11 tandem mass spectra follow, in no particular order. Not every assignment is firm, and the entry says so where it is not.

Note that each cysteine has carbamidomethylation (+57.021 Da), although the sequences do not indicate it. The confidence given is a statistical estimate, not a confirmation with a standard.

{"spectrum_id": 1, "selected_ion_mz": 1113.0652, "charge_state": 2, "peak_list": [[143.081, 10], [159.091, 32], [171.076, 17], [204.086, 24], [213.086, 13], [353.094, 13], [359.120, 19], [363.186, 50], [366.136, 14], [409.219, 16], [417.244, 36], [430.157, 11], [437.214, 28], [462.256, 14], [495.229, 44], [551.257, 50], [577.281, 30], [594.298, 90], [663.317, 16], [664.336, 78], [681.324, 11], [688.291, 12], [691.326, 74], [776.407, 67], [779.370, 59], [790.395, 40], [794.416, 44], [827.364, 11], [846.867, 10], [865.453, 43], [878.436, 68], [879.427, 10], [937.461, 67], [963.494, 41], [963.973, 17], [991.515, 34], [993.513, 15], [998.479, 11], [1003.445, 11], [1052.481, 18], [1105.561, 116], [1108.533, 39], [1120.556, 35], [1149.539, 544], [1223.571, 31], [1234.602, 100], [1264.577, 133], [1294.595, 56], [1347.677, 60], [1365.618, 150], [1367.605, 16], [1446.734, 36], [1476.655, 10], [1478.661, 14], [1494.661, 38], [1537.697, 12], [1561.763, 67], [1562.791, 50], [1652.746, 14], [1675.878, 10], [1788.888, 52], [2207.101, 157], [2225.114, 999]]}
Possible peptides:
1) LGEHNIDVLEGNEQFINAAK(+14.02) (very low, 35%)
Assigned peaks: 2225.114 (precursor) | 1105.561 (y(10)) | 1234.602 (y(11)) | 664.336 (b(6)) | 878.436 (b(8)) | 1561.763 (y(14)) | 1347.677 (y(12)) | 779.370 (b(7)) | 1788.888 (y(16)) | 551.257 (b(5)) | 963.494 (y(17)^2+) | 1446.734 (y(13)) | 417.244 (y(4)) | 1120.556 (b(10)) | 991.515 (b(9)) | 437.214 (b(4)) | 409.219 (a(4)) | 430.157 (int(EGNE))

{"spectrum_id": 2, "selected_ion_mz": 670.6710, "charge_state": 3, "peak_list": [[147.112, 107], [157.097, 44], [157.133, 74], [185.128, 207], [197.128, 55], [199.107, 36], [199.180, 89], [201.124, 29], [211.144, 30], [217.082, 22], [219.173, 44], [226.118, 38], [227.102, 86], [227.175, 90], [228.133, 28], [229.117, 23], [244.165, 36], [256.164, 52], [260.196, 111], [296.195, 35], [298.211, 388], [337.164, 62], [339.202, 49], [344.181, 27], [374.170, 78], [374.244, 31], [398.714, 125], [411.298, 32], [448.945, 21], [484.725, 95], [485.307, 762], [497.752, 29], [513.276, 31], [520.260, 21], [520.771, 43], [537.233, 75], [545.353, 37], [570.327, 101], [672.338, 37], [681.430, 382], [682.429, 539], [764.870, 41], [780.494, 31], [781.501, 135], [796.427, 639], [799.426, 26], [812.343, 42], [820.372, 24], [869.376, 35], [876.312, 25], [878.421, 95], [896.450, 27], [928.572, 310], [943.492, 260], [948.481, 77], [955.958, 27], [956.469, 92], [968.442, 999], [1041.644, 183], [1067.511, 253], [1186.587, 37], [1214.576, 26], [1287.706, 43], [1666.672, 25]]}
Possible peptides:
1) VGVVQFSNDVFPEFYLK with a sodium ion in place of a proton (+21.982 Da); the site is not settled (fairly high, 90%)
Assigned peaks: 968.442 (b(9)) | 796.427 (y(6)) | 943.492 (y(7)) | 1067.511 (b(10)) | 398.714 (y(6)^2+) | 260.196 (y(2)) | 147.112 (y(1)) | 570.327 (y(4)) | 374.170 (int(FPE)) | 537.233 (int(PEFY)) | 256.164 (b(3)) | 157.097 (b(2)) | 1186.587 (a(11)) | 955.958 (y(16)^2+) | 1214.576 (b(11))

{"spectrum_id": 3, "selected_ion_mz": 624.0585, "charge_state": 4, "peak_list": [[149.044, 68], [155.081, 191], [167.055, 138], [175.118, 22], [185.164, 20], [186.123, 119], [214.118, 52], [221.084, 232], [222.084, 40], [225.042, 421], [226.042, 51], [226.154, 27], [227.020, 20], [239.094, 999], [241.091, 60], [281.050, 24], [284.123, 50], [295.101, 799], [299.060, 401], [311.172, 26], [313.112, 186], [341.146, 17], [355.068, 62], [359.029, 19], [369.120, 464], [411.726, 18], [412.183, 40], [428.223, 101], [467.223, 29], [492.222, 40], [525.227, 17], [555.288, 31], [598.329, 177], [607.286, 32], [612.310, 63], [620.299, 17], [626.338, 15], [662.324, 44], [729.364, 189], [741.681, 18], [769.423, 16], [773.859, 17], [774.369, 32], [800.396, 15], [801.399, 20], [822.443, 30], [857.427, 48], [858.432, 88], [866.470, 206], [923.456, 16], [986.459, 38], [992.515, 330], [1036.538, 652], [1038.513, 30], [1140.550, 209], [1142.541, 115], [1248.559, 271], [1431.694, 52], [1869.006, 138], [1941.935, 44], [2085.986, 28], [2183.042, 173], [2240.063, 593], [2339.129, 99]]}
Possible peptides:
1) GPVGPSGPP(+15.99)GKDGTSGHP(+15.99)GPIGP(+15.99)P(+15.99)GPR (very low, 35%)
Assigned peaks: 2240.063 (y(24)) | 992.515 (y(10)) | 155.081 (b(2)) | 2183.042 (y(23)) | 2339.129 (y(25)) | 612.310 (y(6)) | 1431.694 (y(15)) | 284.123 (int(GP(+15.99)P(+15.99))) | 1941.935 (y(20)) | 555.288 (y(5)) | 822.443 (y(8)) | 2085.986 (y(22)) | 226.154 (a(3)) | 311.172 (b(4)) | 175.118 (y(1)) | 411.726 (y(8)^2+) | 341.146 (int(GP(+15.99)P(+15.99)G)) | 773.859 (y(16)^2+)

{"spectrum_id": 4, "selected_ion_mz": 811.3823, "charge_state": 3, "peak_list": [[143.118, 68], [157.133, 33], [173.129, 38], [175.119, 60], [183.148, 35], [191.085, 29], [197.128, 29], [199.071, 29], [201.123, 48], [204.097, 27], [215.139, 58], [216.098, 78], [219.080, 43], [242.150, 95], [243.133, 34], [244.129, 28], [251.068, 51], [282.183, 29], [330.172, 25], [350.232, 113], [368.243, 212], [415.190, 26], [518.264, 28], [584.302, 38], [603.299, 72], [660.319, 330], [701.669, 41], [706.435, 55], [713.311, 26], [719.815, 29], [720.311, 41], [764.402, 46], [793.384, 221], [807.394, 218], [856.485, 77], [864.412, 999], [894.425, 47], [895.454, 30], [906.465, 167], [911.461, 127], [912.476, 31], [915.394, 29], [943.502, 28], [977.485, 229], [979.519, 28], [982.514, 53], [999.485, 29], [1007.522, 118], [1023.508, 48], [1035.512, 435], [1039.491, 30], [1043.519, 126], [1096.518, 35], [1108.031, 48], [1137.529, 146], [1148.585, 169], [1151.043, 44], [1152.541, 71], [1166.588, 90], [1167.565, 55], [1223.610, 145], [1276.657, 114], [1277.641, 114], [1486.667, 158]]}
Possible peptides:
1) MSESGFK(+14.02)LLCQCLGFGSGHFR (medium, 80%)
Assigned peaks: 864.412 (y(8)) | 660.319 (y(6)) | 977.485 (y(9)) | 807.394 (y(7)) | 1137.529 (y(10)) | 1007.522 (b(9)) | 603.299 (y(5)) | 175.119 (y(1)) | 1167.565 (b(10)) | 894.425 (b(8)) | 1151.043 (y(20)^2+) | 219.080 (b(2)) | 720.311 (b(12)-17^2+ 13C) | 191.085 (a(2)) | 999.485 (y(17)^2+) | 719.815 (b(12)-17^2+) | 713.311 (y(12)^2+)

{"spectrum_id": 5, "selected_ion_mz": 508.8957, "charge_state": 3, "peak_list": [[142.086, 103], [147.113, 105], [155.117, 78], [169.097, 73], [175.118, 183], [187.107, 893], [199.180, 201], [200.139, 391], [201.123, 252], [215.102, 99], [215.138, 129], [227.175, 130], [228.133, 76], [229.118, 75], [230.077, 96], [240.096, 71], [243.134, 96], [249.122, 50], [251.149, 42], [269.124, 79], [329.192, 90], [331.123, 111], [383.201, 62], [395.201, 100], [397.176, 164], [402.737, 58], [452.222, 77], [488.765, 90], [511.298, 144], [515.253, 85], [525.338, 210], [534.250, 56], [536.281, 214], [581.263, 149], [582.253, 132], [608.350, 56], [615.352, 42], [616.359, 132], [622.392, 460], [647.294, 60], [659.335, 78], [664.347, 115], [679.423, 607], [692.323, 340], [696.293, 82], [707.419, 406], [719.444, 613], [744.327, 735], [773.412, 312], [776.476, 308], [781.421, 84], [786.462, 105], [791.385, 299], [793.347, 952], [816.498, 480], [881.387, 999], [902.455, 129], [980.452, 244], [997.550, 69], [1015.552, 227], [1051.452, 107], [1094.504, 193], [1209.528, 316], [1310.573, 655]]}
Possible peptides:
1) DVTN(+0.98)NVHYENYR (medium, 80%)
2) DVTNN(+0.98)VHYENYR (very low, 20%)
Positional isomers that this scan does not fully resolve.
Assigned peaks (first sequence): 881.387 (y(6)) | 187.107 (a(2)) | 744.327 (y(5)) | 1310.573 (y(10)) | 1209.528 (y(9)) | 980.452 (y(7)) | 1094.504 (y(8)) | 175.118 (y(1)) | 581.263 (y(4)) | 331.123 (int(TN(+0.98)N)) | 215.102 (b(2)) | 452.222 (y(3))

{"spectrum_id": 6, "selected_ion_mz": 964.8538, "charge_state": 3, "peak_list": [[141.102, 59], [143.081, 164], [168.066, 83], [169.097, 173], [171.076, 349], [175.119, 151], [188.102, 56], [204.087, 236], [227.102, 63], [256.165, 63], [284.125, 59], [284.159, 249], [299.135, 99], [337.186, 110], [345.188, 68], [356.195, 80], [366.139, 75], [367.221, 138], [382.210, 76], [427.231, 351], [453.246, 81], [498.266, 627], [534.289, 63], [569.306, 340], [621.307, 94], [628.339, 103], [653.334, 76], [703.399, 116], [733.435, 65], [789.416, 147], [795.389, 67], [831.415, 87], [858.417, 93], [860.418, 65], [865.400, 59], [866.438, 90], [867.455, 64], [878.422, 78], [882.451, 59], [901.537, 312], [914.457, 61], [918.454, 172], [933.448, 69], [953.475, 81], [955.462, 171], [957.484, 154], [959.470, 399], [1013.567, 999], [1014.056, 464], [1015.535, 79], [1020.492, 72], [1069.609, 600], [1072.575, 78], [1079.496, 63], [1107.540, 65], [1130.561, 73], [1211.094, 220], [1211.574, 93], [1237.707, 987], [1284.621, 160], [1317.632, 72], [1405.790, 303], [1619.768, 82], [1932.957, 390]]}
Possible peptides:
1) AAAAAAAAPAEPPEPLSPAPAPAPAPPGPLPR with an M+1 precursor (fairly high, 90%)
PTMs: none
Monoisotopic mass: 2890.5341 Da
Share of listed intensity explained: 51%
Backbone bonds with an ion: 12 of 31
Assigned peaks: 1013.567 (y(21)^2+) | 1237.707 (y(13)) | 498.266 (b(7)) | 1069.609 (y(11)) | 427.231 (b(6)) | 569.306 (b(8)) | 901.537 (y(9)) | 1405.790 (y(15)) | 169.097 (int(AP)) | 143.081 (b(2)) | 175.119 (y(1)) | 367.221 (y(7)^2+) | 703.399 (y(15)^2+) | 337.186 (int(PAPA)) | 866.438 (b(11)) | 356.195 (b(5)) | 733.435 (y(7)) | 534.289 (int(PPEPL)) | 227.102 (int(EP)) | 141.102 (int(AP-28))

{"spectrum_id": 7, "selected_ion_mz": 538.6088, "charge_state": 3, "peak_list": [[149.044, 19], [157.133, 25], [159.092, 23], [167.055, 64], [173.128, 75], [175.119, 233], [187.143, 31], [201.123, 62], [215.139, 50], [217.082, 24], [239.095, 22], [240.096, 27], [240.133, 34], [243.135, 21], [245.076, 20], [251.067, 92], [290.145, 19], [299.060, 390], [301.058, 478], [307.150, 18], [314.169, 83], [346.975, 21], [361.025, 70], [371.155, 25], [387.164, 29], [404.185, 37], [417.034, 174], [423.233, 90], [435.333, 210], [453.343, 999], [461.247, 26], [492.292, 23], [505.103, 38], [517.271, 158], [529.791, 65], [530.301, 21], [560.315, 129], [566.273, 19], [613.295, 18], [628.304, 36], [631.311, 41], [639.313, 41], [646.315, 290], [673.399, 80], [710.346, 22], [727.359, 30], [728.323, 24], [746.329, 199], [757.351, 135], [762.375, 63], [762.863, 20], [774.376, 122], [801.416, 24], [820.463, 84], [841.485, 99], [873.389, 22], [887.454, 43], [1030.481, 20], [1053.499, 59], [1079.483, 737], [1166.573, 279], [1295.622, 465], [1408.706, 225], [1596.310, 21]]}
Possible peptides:
1) (+26.02)-TNEKVELQELNDR (fairly high, 90%)
PTMs: an acetaldehyde adduct on the N-terminus
Monoisotopic mass: 1612.8057 Da
Share of listed intensity explained: 16%
Backbone bonds with an ion: 8 of 12
Assigned peaks: 646.315 (y(5)) | 175.119 (y(1)) | 517.271 (y(4)) | 757.351 (y(6)-17) | 774.376 (y(6)) | 887.454 (y(7)) | 404.185 (y(3)) | 628.304 (y(5)-18) | 727.359 (b(6)) | 387.164 (y(3)-17) | 371.155 (b(3)) | 290.145 (y(2))

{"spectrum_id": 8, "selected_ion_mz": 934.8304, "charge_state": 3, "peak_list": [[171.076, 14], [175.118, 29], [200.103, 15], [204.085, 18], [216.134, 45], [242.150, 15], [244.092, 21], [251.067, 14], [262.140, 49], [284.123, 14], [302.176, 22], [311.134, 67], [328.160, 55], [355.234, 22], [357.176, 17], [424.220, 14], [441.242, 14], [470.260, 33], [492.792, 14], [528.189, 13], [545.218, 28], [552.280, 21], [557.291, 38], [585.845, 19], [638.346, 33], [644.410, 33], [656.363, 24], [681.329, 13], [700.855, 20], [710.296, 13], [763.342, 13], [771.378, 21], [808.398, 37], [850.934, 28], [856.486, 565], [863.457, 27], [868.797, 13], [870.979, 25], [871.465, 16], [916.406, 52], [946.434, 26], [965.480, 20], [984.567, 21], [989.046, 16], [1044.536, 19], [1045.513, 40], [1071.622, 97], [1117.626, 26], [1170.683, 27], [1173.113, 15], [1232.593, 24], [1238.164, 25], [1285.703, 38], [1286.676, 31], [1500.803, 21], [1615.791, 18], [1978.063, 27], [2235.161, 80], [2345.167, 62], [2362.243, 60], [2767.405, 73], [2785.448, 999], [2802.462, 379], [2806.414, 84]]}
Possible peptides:
1) QAQIQEQHVQIDVDVSKPDLTAALR (high, 99%)
PTMs: none
Monoisotopic mass: 2801.4672 Da
Share of listed intensity explained: 48%
Backbone bonds with an ion: 12 of 24
Specificity: one end was not made by the enzyme
Assigned peaks: 856.486 (y(8)) | 2802.462 (precursor) | 1071.622 (y(10)) | 311.134 (b(3)-17) | 2345.167 (y(21)-17) | 2362.243 (y(21)) | 328.160 (b(3)) | 1045.513 (b(9)-17) | 1285.703 (y(12)) | 808.398 (b(7)-18) | 644.410 (y(6)) | 175.118 (y(1)) | 1170.683 (y(11)) | 946.434 (b(8)-17) | 1238.164 (y(22)^2+) | 870.979 (y(16)^2+) | 984.567 (y(9)) | 552.280 (b(5)-17) | 700.855 (b(12)-18^2+) | 965.480 (b(17)-17^2+) | 585.845 (y(11)^2+) | 1044.536 (b(9)-18) | 1615.791 (b(14)-17) | 357.176 (int(QID)) | 989.046 (y(18)^2+) | 1173.113 (y(21)-17^2+) | 200.103 (b(2)) | 441.242 (b(4)) | 424.220 (b(4)-17) | 492.792 (y(9)^2+) | 681.329 (b(6)-17)

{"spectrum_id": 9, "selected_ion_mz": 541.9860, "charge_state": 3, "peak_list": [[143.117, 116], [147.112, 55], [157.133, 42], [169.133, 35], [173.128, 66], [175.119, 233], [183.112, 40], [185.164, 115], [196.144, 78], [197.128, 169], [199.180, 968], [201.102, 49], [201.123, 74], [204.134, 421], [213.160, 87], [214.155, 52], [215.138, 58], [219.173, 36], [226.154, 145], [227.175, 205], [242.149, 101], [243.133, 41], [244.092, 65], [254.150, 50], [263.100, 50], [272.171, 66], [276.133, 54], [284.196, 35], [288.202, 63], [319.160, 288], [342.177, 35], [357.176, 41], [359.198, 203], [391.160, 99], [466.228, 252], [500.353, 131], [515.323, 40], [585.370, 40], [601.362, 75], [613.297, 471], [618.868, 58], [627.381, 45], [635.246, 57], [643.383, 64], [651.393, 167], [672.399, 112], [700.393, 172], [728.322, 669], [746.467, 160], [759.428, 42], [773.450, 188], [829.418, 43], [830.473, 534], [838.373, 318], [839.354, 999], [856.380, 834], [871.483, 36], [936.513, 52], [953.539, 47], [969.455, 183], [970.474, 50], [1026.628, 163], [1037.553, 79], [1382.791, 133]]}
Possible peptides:
1) QLEQVIAK(+14.02)DLLPSR (very low, 35%)
Assigned peaks: 175.119 (y(1)) | 359.198 (y(3)) | 700.393 (y(6)) | 1026.628 (y(9)) | 1382.791 (y(12)) | 242.149 (b(2)) | 618.868 (y(11)-17^2+) | 214.155 (a(2)) | 627.381 (y(11)^2+) | 585.370 (y(5)) | 342.177 (y(3)-17)

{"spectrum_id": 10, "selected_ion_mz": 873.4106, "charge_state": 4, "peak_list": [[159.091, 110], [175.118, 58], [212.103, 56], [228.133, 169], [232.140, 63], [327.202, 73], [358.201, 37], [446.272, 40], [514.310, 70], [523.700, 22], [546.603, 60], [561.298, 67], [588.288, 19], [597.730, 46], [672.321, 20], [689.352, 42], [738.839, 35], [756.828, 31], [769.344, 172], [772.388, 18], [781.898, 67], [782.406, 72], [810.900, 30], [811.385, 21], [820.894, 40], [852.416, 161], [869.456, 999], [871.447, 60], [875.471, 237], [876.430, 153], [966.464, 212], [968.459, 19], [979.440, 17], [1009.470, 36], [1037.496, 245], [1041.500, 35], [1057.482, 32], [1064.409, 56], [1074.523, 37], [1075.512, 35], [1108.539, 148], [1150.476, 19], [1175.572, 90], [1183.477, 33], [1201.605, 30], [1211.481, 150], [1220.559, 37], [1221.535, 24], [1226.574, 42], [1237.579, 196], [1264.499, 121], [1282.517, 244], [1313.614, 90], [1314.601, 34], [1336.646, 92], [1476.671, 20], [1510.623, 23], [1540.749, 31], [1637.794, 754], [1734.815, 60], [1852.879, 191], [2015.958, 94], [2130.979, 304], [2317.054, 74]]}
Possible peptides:
1) GTNESLERQMREMEENFAVEAANYQDTIGR with an M+2 precursor (medium, 75%)
2) GTNESLERQMREMEEN(+0.98)FAVEAANYQDTIGR with an M+1 precursor (very low, 5%)
A deamidated peptide is hard to tell from a heavier isotope of the unmodified one.
Assigned peaks (first sequence): 1037.496 (y(9)) | 966.464 (y(8)) | 1237.579 (y(11)) | 852.416 (y(7)) | 1108.539 (y(10)) | 1336.646 (y(12)) | 561.298 (y(5)) | 232.140 (y(2)) | 175.118 (y(1)) | 689.352 (y(6)) | 446.272 (y(4)) | 1220.559 (y(11)-17) | 672.321 (y(6)-17)

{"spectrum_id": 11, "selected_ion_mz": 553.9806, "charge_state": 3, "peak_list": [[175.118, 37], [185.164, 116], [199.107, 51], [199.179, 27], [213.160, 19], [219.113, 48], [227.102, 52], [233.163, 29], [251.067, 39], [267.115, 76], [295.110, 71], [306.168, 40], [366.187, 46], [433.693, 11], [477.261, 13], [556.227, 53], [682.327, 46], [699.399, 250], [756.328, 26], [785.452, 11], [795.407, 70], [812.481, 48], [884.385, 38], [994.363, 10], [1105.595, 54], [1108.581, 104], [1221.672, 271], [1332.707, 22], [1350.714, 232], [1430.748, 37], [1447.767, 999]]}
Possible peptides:
1) VIPELNGK(+14.02)LTGMAFR (fairly high, 85%)
PTMs: methylation on K8
Monoisotopic mass: 1658.9178 Da
Share of listed intensity explained: 71%
Backbone bonds with an ion: 7 of 14
Assigned peaks: 1447.767 (y(13)) | 1221.672 (y(11)) | 1350.714 (y(12)) | 185.164 (a(2)) | 1108.581 (y(10)) | 795.407 (y(7)) | 227.102 (int(PE)) | 199.107 (int(PE-28)) | 219.113 (int(AF)) | 682.327 (y(6)) | 175.118 (y(1)) | 1430.748 (y(13)-17) | 1332.707 (y(12)-18) | 213.160 (b(2))

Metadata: This sample is of Homo sapiens origin. Cleavage enzyme: trypsin. Data were collected on Q Exactive.